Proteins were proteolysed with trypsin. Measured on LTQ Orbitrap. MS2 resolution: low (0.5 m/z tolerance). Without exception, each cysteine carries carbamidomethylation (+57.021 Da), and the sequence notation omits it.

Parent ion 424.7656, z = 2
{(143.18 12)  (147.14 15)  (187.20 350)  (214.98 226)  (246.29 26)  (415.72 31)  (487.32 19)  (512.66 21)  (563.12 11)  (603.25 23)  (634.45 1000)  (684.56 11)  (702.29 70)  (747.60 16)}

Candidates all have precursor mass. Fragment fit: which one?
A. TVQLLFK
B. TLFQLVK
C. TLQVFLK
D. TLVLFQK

Choice B (TLFQLVK).

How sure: firm, 99%
Peak annotations:
m/z 147.14: y1 +K
m/z 246.29: y2 +V
m/z 634.45: y5 +FQL
m/z 214.98: b2 +TL
m/z 603.25: b5 +FQL
m/z 702.29: b6 +V
m/z 187.20: a2
m/z 415.72: precursor-18^2